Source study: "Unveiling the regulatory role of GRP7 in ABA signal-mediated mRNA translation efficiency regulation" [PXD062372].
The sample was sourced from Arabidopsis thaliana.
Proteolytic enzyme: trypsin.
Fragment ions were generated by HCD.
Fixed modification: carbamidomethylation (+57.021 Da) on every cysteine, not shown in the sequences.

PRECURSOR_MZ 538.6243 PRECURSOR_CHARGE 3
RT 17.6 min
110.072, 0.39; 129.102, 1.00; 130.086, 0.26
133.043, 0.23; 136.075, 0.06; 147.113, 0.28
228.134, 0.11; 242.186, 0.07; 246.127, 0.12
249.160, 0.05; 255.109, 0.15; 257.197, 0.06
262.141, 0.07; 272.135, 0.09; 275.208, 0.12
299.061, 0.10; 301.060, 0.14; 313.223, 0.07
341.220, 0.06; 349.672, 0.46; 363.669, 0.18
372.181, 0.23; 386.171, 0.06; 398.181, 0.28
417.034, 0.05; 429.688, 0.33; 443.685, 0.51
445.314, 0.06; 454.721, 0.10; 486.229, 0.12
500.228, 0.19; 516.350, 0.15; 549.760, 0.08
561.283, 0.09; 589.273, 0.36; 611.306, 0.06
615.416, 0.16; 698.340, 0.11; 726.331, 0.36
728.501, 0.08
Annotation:
y1 +K: 147.11
y2 +K: 275.21
y4 +GL: 445.31
y5 +A: 516.35
y6 +V: 615.42
y7 +L: 728.50
b2 +DR: 272.14
b5 +PYG: 589.27
b6 +H: 726.33
b6^2: 363.67
b7^2 +C: 443.69
b8^2 +L: 500.23
b9^2 +V: 549.76
y1-H2O: 129.10
y1-NH3: 130.09
y2-H2O: 257.20
b2-NH3: 255.11
a6: 698.34
VAG internal: 228.13
LK internal: 242.19
LVAG internal: 341.22
H immonium: 110.07
C(cam) immonium: 133.04
Y immonium: 136.08
Candidate sequences:
#1 DRPYGHCLVAGLKK | 99%
Molecular formula: C71H116N22O19S
Calculated mass: 1612.8508 Da
Mass error: +0.2 ppm
Stretches of unproven order: D1-R2, P3-G5, G11-L12